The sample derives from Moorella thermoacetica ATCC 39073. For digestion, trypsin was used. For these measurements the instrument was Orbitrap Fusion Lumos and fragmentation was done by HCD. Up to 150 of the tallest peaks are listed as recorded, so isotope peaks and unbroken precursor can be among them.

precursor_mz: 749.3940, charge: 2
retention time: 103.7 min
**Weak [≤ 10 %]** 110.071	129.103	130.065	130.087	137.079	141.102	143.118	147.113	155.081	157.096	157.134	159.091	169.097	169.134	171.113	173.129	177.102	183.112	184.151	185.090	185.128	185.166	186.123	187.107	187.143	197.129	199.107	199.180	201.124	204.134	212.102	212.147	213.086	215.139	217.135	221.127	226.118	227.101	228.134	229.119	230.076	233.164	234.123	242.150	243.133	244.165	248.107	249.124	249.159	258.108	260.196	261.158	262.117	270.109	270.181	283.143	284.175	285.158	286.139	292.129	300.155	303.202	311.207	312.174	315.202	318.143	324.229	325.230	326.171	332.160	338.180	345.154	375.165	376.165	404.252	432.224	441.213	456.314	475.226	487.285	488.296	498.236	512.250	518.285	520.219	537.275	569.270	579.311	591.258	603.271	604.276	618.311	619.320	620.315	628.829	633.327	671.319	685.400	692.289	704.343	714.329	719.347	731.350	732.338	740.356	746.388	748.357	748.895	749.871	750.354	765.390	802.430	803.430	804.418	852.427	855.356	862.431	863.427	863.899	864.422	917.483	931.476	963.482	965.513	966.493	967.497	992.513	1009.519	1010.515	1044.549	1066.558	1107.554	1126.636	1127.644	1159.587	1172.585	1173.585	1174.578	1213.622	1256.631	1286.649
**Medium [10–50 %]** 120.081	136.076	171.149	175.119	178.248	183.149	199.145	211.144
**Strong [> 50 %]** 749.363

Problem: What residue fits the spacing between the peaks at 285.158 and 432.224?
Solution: Difference 147.066, in line with phenylalanine (F) (residue mass 147.068).

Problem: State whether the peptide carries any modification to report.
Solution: None.

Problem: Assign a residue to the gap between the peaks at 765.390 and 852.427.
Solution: The match is serine (S): gap 87.037, residue mass 87.032.

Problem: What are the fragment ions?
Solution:
147.113: y1 +K
244.165: y2 +P
315.202: y3 +A
579.311: y5 +TY
765.390: y6 +W
852.427: y7 +S
965.513: y8 +I
1066.558: y9 +T
1213.622: y10 +F
171.113: b2 +GL
285.158: b3 +N
432.224: b4 +F
129.103: y1-H2O
130.087: y1-NH3
143.118: a2
332.160: internal YAP
375.165: internal SWT
120.081: imm F
136.076: imm Y
159.091: imm W
137.079: imm Y 13C

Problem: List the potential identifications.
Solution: GLNFTISWTYAPK
Chance of being right: 99%
Competing matches: none close

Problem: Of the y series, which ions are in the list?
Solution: y1, y2, y3, y5, y6, y7, y8, y9 and y10.

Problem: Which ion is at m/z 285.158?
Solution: The peak at m/z 285.158 belongs to b3, i.e. the first 3 residues (GLN), charge 1+.

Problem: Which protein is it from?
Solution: Ornithine carbamoyltransferase (Moth_1996, Q2RGZ7), residues 160 to 172; it is shared, with other genes numbering 1.

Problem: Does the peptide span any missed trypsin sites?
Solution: Missed sites: 0.